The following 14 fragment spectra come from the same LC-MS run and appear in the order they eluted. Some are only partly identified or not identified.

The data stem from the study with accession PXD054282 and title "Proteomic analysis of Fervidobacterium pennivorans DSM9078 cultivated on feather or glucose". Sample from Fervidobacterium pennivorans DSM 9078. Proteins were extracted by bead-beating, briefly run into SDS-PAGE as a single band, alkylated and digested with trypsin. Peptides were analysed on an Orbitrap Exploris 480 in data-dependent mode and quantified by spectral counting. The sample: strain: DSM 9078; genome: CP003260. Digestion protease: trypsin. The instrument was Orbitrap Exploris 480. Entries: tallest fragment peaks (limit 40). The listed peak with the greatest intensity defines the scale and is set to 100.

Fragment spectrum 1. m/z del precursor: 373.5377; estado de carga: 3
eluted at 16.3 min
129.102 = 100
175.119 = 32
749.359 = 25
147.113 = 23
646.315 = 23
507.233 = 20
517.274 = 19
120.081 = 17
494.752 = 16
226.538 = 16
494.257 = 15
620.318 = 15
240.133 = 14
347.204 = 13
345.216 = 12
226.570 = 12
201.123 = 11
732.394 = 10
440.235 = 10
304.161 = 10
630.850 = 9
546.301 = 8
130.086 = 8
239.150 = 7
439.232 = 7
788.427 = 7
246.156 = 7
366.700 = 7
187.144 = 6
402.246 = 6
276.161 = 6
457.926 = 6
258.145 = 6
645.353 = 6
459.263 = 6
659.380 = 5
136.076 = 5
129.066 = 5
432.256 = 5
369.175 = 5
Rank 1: IQKEIC[Carbamidomethyl]ATR
Confidence: 0.98
Cleavages seen: 6 of 8; Protein match: Cytidylate kinase (cmk, H9UEJ2); Residues: 109-117; Stretches of unproven order: I1-Q2, A7-T8
Peak assignments: {"y1": 175.12, "y3": 347.20, "y7(2+)": 439.23, "y8-H2O(2+)": 494.26, "y8-NH3(2+)": 494.75, "y4": 507.23, "y5": 620.32, "y6": 749.36}

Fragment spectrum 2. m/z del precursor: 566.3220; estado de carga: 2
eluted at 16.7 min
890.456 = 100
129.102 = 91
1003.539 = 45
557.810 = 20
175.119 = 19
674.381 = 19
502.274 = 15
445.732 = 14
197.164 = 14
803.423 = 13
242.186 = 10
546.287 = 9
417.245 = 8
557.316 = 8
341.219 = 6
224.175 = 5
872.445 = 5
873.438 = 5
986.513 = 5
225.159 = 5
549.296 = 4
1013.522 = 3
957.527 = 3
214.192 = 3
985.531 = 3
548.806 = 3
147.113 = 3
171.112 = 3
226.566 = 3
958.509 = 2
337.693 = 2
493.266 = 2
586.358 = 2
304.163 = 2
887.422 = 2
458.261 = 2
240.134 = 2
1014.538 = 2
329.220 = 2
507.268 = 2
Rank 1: SEKEKILER
Confidence: 0.30
Other contenders: IKSADDITLR - 0.15; anything else - 0.55
Peak assignments (top candidate): {"y1": 175.12, "y2": 304.16, "y3": 417.25, "parent-H2O(2+)": 557.32, "parent-NH3(2+)": 557.81, "b8": 957.53}

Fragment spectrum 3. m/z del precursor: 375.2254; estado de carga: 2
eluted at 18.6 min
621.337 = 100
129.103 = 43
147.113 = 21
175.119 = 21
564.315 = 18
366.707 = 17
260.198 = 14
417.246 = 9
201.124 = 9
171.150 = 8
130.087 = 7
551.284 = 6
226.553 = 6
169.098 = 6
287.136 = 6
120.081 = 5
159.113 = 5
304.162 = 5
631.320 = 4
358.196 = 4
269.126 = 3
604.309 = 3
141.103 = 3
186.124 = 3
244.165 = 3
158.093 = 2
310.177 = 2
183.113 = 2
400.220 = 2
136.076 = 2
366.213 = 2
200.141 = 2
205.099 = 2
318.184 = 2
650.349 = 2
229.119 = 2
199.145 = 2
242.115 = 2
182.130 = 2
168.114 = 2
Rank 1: unidentified

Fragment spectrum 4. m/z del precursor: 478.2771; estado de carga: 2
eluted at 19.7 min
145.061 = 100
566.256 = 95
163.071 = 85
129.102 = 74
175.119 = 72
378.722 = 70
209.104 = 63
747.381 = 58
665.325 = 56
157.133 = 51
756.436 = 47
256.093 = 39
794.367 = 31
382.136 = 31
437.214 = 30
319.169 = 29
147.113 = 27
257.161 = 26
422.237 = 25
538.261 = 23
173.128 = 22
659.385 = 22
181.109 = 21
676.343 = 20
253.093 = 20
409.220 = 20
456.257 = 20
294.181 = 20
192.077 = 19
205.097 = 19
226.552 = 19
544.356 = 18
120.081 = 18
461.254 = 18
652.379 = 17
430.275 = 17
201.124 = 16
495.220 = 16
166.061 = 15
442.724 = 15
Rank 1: no peptide assigned

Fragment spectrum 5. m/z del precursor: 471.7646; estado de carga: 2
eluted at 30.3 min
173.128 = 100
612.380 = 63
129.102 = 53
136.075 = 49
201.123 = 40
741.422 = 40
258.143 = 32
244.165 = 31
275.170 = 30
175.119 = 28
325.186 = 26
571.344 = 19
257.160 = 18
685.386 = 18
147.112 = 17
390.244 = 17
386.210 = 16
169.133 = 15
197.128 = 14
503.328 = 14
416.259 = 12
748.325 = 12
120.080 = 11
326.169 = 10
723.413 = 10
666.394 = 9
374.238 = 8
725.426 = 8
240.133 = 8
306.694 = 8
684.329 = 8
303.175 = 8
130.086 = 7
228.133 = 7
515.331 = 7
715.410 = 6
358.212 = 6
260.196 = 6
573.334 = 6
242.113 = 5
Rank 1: SGINPEVVK
Confidence: 0.65
Other contenders: anything else - 0.35
Peak assignments: {"y1-H2O": 129.10, "y1-NH3": 130.09, "y1": 147.11, "b3-H2O": 240.13, "b3": 258.14, "y5": 571.34, "y6": 685.39}
Probable co-eluting peptide: TVEPVLQR (2+, m/z 471.27): y1 175.12, b2 201.12, y2 303.18, y3 416.26, y4 515.33, y5 612.38, y6 741.42

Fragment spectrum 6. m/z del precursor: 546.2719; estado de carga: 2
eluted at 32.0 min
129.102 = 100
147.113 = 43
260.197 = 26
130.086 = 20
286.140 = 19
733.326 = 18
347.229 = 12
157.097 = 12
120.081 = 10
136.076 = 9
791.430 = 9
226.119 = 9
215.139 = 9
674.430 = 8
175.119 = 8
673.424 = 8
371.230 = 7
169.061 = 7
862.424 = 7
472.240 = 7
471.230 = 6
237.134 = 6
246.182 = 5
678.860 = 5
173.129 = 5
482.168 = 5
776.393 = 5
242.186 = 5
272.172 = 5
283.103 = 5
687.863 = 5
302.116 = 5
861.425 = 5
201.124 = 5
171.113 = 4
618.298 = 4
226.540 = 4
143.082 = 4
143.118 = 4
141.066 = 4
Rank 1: unknown

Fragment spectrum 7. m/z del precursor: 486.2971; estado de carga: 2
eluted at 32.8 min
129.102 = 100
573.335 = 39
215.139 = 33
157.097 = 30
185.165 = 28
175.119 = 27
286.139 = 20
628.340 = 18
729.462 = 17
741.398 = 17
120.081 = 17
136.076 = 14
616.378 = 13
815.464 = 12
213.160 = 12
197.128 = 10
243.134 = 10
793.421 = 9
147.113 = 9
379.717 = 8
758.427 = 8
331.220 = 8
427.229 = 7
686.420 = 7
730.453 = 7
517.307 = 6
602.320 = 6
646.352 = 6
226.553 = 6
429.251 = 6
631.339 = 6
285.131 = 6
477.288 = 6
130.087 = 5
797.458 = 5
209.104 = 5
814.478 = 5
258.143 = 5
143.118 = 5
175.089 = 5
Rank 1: not identified

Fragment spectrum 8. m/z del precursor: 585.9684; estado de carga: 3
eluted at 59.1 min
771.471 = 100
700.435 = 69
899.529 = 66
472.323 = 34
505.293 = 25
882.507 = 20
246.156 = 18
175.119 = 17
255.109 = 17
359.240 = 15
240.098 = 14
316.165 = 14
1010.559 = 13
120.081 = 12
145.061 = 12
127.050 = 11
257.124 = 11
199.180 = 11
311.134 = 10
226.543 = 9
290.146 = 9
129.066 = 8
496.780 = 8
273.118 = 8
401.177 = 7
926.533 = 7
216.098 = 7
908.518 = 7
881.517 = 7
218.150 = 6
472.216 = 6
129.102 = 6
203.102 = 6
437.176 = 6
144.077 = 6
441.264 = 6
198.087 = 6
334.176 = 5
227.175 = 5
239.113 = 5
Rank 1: TENNALTFYQKLDAK
Confidence: 0.35
Other contenders: anything else - 0.65
Peak assignments: {"F immonium": 120.08, "y1-H2O": 129.10, "a2": 203.10, "y2": 218.15}

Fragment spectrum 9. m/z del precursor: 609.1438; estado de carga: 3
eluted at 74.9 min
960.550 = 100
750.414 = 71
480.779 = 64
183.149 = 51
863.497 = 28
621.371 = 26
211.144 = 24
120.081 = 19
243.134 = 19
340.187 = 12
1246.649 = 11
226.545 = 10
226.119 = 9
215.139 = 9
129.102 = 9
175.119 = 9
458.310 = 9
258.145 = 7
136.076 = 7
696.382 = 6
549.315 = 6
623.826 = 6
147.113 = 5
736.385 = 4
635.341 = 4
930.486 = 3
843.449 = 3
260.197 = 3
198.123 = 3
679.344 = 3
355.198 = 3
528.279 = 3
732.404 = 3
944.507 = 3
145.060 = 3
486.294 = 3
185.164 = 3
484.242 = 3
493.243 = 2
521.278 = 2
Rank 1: none found

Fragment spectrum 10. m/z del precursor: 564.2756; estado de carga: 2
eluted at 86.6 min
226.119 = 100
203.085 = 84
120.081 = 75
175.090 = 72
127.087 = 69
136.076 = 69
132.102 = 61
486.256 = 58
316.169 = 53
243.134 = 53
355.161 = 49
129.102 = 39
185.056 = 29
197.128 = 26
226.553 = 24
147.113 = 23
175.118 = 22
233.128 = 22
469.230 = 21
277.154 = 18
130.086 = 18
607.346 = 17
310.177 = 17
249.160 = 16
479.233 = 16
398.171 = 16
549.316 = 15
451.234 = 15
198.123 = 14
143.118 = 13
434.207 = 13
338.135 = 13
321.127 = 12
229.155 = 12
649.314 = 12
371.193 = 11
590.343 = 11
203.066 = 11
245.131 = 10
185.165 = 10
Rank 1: none found

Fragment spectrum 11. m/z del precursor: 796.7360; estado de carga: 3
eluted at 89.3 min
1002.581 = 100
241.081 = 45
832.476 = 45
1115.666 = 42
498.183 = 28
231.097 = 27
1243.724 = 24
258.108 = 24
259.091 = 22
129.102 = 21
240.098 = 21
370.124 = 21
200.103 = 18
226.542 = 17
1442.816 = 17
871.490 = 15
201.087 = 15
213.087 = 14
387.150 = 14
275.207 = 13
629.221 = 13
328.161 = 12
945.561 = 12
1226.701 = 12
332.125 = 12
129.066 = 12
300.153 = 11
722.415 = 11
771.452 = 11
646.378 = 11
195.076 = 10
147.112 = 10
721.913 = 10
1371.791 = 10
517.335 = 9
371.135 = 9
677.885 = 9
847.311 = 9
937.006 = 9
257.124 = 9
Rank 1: no peptide assigned

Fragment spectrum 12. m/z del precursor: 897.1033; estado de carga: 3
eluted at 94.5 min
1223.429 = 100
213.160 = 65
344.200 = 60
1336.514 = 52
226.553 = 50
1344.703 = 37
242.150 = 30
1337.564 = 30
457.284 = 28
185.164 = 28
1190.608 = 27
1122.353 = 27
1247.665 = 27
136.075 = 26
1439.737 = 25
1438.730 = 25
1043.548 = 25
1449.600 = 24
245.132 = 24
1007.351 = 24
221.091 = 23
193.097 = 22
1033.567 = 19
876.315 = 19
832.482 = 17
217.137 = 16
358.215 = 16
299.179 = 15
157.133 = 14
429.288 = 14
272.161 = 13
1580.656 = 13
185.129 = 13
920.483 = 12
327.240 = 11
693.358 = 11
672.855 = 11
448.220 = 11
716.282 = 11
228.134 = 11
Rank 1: no reliable match
Some peaks fit a peptide that may have been co-isolated: VLMLITDMC[Carbamidomethyl]SMYC[Carbamidomethyl]R (2+, m/z 896.90): b2 213.16, b3 344.20, b4 457.28, y5 716.28, y6 876.32, y7 1007.35, y9 1223.43, y10 1336.51, y11 1449.60

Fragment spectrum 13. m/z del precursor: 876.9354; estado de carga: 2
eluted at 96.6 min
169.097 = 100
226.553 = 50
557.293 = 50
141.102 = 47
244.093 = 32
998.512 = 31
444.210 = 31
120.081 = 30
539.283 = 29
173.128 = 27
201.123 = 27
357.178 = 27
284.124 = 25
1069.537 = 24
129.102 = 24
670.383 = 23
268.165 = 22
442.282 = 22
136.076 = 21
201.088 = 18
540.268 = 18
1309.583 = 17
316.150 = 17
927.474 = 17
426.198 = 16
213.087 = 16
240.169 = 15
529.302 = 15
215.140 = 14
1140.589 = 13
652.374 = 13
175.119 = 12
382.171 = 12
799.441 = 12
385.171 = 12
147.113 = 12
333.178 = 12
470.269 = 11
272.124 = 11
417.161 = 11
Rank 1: no confident match

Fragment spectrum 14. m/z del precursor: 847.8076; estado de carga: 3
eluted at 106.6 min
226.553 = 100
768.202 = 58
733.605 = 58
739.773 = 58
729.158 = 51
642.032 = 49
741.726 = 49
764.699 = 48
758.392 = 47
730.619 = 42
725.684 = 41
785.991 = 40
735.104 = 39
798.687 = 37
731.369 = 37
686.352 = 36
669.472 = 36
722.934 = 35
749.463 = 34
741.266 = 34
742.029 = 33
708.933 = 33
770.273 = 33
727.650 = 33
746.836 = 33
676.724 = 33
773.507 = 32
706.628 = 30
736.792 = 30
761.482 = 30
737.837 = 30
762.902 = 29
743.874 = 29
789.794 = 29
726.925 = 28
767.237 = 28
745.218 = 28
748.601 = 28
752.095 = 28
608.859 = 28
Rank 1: no peptide assigned